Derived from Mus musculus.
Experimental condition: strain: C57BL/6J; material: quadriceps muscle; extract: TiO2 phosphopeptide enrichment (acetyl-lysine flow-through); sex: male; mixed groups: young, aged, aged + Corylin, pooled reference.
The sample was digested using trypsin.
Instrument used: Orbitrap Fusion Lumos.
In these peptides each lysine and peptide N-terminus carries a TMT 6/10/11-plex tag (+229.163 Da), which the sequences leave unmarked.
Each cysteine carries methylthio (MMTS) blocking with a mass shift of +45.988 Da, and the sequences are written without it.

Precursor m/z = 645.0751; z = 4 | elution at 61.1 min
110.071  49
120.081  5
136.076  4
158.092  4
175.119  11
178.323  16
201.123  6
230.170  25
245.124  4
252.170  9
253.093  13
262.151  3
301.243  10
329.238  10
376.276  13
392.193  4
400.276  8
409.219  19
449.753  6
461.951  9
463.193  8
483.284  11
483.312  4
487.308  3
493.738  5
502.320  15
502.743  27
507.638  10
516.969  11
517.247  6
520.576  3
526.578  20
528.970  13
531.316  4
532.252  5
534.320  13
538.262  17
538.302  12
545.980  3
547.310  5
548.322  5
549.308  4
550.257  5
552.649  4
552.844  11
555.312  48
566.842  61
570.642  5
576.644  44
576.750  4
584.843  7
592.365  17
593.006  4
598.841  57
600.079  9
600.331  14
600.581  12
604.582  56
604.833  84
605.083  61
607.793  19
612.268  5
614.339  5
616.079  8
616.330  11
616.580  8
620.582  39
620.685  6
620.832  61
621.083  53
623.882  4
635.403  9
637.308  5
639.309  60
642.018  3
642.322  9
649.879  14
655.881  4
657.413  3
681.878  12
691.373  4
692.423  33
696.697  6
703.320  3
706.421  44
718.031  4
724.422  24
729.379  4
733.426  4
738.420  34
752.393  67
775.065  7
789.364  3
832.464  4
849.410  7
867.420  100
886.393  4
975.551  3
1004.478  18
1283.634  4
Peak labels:
175.12	y1
262.15	y2
409.22	y3
538.26	y4
639.31	y5
752.39	y6
867.42	y7
1004.48	y8
502.74	y8^2
329.24	b1
400.28	b2
547.31	b3
534.32	b5^2
598.84	b6^2
158.09	y1-NH3
245.12	y2-NH3
392.19	y3-NH3
849.41	y7-H2O
493.74	y8-H2O^2
1283.63	y11-H3PO4
642.32	y11-H3PO4^2
483.31	b3-CH4SO
681.88	b8-H3PO4^2
738.42	b9-H3PO4^2
301.24	a1
620.58	p-H3PO4^4
110.07	immonium H
120.08	immonium F
136.08	immonium Y
230.17	whole tag
620.83	p-H3PO4^4+i
621.08	p-H3PO4^4+2i
Sequence: VAM[+15.9949]YKEPS[+79.9663]LHDLTEFSR (prob. 99%)
Formula: C106[13C]8H180N25[15N]2O36PS | Calculated monoisotopic mass: 2576.2752 Da | Precursor error: -1.5 ppm | Backbone bonds with an ion: 13 of 16 | From protein: Fibroblast growth factor 13 (Fgf13, P70377) | Location: 201-217 | Protein's organism: Mus musculus